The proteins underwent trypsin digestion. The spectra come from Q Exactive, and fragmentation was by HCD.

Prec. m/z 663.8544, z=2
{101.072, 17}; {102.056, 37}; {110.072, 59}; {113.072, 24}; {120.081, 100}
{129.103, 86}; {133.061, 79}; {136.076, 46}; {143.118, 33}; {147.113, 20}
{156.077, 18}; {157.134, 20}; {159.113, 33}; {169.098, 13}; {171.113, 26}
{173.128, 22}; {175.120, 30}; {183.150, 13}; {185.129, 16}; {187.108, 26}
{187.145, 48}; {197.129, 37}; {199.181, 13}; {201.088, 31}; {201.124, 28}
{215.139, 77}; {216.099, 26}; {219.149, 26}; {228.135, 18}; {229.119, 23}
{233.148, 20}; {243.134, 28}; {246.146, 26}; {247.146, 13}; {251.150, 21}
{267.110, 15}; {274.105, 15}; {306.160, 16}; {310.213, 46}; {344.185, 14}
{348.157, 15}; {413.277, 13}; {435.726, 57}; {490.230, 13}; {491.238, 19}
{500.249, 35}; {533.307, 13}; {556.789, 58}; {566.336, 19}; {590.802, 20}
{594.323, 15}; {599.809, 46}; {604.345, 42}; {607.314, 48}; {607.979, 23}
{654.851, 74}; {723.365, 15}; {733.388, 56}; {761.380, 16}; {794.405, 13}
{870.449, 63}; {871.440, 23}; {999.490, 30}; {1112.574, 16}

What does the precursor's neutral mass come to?
1325.694 Da, the result of (m/z minus 1.00728) times 2.

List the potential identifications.
* LTLEHEATREK (prob. 99%)

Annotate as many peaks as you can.
102.056: immonium E | 110.072: immonium H | 129.103: y1-H2O+ | 147.113: y1+ | 187.145: a2+ | 197.129: b2-H2O+ | 201.088: EA internal | 215.139: b2+ | 243.134: LE internal | 267.110: EH internal | 310.213: b3-H2O+ | 344.185: TLE internal | 435.726: y7++ | 491.238: y8-H2O++ | 500.249: y8++ | 533.307: y4+ | 556.789: y9++ | 590.802: b10++ | 594.323: b5+ | 604.345: y5+ | 607.314: y10++ | 654.851: parent-H2O++ | 723.365: b6+ | 733.388: y6+ | 794.405: b7+ | 870.449: y7+ | 999.490: y8+ | 1112.574: y9+